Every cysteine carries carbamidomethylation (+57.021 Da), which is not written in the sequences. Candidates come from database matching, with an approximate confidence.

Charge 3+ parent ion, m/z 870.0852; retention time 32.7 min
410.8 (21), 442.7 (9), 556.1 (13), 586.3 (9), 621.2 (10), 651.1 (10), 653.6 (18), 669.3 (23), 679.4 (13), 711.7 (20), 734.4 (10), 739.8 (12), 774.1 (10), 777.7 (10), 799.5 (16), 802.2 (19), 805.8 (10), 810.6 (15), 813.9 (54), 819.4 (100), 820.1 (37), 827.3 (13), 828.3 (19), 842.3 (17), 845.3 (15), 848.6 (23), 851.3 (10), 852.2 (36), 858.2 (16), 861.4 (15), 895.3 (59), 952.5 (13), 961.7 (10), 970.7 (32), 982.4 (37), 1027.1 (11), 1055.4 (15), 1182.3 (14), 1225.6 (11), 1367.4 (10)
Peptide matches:
#1 NAQELIAEEEEEKIYPEEM[+15.9949]AVK (fairly confident, 90%)
PTMs: oxidation on M19; Elemental formula: C112H178N26O43S; Precursor error: +2.9 ppm; Bond coverage: 6 of 21; From protein: Divergent PAP2 family protein (C8U37_112115, A0A2T5IJ36); Position in protein: 117-138
Explained peaks: 819.4 is y7; 982.4 is y8; 805.8 is y13^2; 970.7 is y16^2; 1027.1 is y17^2; 556.1 is b5; 669.3 is b6; 813.9 is b14^2; 895.3 is b15^2; 1182.3 is b20^2; 861.4 is y14-H2O^2; 851.3 is b8-H2O; 852.2 is b8-NH3; 1367.4 is b12-H2O

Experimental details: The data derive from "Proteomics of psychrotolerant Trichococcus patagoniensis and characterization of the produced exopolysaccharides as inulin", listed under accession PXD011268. The material is from Trichococcus patagoniensis. The protease here was trypsin. Instrument: LTQ Orbitrap, CID. Fragment masses are of low resolution, good to about 0.5 m/z.